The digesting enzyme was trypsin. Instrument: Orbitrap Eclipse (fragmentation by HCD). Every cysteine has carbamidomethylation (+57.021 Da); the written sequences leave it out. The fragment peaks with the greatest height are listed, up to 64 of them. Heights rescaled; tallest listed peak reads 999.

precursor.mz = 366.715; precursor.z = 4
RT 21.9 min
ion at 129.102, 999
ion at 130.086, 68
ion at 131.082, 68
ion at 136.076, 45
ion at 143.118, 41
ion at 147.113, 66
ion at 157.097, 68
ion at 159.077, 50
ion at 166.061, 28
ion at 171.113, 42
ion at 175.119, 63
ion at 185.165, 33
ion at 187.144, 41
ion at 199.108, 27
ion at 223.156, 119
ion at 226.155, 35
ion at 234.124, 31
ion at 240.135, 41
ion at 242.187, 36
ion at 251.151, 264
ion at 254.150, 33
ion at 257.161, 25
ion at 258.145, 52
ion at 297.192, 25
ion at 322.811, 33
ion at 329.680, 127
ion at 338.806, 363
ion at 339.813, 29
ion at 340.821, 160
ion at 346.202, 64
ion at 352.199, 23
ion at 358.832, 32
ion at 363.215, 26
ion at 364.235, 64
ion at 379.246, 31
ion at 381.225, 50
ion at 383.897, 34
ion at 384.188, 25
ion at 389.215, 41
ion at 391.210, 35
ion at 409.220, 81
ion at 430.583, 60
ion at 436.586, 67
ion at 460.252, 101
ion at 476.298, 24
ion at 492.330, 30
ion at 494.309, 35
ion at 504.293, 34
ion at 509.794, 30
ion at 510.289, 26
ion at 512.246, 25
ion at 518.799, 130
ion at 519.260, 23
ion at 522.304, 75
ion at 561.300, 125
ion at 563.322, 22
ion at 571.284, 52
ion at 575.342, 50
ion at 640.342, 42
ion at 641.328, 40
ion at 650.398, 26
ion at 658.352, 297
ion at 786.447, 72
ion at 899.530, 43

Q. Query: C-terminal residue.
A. Lysine (K).

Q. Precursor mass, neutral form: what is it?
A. 1462.831 Da, calculated as (m/z − 1.00728) × 4.

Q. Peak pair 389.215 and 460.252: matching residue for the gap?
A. Gap 71.037: alanine (A), residue mass 71.037.

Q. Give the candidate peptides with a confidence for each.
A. GVGTLHLKPTANQK
Certainty: secure
Could also be: none found

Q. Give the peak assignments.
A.
- a2+, 129.102
- y1-NH3+, 130.086
- int. GT-CO, 131.082
- y1+, 147.113
- b2+, 157.097
- int. GT, 159.077
- int. PT-CO, 171.113
- int. PT, 199.108
- int. LH-CO, 223.156
- int. KP, 226.155
- int. LK, 242.187
- int. LH, 251.151
- y2-H2O+, 257.161
- y2-NH3+, 258.145
- y6++, 329.680
- y9+++, 346.202
- int. TLH, 352.199
- int. LHL, 364.235
- int. HLK, 379.246
- y10+++, 383.897
- int. PTAN, 384.188
- y3+, 389.215
- int. GTLH, 409.220
- y12+++, 436.586
- y4+, 460.252
- int. HLKP, 476.298
- int. LHLK, 492.330
- y9-H2O++, 509.794
- y9-NH3++, 510.289
- int. PTANQ, 512.246
- y9++, 518.799
- y5+, 561.300
- y10++, 575.342
- y6-H2O+, 640.342
- y6-NH3+, 641.328
- y6+, 658.352
- y7+, 786.447
- y8+, 899.530

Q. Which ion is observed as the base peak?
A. m/z 129.102 is assigned as a2+, that is, the first 2 residues (GV), charge 1+, minus CO.

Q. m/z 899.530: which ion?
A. The m/z 899.530 peak is y8+, meaning the last 8 residues (LKPTANQK), charge 1+.